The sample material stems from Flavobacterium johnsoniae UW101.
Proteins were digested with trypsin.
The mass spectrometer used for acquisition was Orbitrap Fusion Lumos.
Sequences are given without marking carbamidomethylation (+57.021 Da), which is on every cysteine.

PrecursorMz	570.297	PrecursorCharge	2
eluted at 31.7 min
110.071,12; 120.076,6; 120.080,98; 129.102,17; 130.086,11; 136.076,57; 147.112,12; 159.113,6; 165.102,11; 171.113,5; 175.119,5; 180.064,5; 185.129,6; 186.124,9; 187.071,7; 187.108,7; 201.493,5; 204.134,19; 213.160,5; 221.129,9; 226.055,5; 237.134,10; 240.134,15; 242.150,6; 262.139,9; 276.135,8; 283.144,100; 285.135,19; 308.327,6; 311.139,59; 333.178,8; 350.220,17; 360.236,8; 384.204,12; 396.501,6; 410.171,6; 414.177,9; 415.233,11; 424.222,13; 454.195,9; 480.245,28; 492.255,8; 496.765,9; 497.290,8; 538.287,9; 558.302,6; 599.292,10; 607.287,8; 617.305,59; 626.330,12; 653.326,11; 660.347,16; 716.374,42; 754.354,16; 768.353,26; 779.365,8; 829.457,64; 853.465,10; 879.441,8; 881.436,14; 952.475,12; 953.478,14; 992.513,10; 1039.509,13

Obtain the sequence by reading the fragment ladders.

In neutral form, the 2+ precursor at m/z 570.297 has a mass of 1138.579 Da.

y ions, from the C-terminus, starting at water plus a proton (19.018):
y1 147.112: +128.094 = K
y2 204.134: +57.022 = G
y3 333.178: +129.044 = E
y4 480.245: +147.067 = F
y5 617.305: +137.060 = H
y6 716.374: +99.069 = V
y7 829.457: +113.083 = L/I
y8 992.513: +163.056 = Y
The whole peptide (MH+) lies 147.07 above the last y ion, matching F

Start at 1.007 (a proton) and follow the b series from the N-terminus:
b2 311.139: +310.132 = a gap that fits F + Y (order open)
b3 424.222: +113.083 = L/I
b5 660.347: +236.125 = a gap that fits H + V (order open)

Spectrum assigned to FYLVHFEGK (calc. 1138.581 Da). The ladders do not distinguish L from I.

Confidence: 99%
Peak assignments: 283.144: a2 | 120.080: imm. F | 829.457: y7 | 311.139: b2 | 617.305: y5 | 136.076: imm. Y | 716.374: y6 | 480.245: y4 | 285.135: int. HF | 204.134: y2 | 129.102: y1-H2O | 350.220: int. LVH | 660.347: b5 | 424.222: b3 | 384.204: int. VHF | 110.071: imm. H | 147.112: y1 | 415.233: y7++ | 130.086: y1-NH3 | 237.134: int. VH | 992.513: y8 | 599.292: y5-H2O | 186.124: y2-H2O | 496.765: y8++ | 414.177: int. HFE | 333.178: y3 | 497.290: int. LVHF | 187.108: y2-NH3 | 187.071: int. EG | 213.160: int. LV
Probably co-isolated: VSALDSDYLR, 2+, precursor 569.79. Ions: 175.119: y1 | 653.326: y5 | 768.353: y6 | 881.436: y7 | 952.475: y8 | 1039.509: y9